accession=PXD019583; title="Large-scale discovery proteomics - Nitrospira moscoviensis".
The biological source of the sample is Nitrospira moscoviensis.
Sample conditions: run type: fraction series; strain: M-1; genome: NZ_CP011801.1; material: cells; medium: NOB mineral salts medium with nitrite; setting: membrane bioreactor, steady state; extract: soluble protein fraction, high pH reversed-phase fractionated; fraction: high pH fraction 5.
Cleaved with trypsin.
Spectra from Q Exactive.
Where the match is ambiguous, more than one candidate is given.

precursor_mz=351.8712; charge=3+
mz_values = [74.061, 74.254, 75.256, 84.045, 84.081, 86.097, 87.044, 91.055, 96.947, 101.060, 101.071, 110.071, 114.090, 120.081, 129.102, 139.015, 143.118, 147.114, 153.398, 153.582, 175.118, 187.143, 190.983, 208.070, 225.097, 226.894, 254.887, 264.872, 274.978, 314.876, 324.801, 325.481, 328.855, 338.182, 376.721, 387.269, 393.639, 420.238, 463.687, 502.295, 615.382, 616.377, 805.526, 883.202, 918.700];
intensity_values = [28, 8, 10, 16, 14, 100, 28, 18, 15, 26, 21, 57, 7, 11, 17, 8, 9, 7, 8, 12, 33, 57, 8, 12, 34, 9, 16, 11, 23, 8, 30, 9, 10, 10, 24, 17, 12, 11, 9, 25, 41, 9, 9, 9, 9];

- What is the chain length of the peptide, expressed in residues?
  9 residues long.

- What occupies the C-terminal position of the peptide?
  R = arginine.

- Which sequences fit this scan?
  TISHLDVLR 0.99

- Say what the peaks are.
  a(1)+ at 74.061, immonium L/I at 86.097, immonium H at 110.071, y(1)+ at 175.118, a(2)+ at 187.143, internal SH at 225.097, internal ISH at 338.182, y(6)++ at 376.721, y(3)+ at 387.269, y(7)++ at 420.238, y(4)+ at 502.295, y(5)+ at 615.382

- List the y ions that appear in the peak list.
  y1, y3, y4, y5, y6 and y7.

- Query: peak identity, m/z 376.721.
  m/z 376.721 is assigned as y(6)++, that is, the last 6 residues (HLDVLR), charge 2+.

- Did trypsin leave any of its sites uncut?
  Missed cleavages: none.

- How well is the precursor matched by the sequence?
  -5.8 ppm, based on a calculated m/z of 351.8732.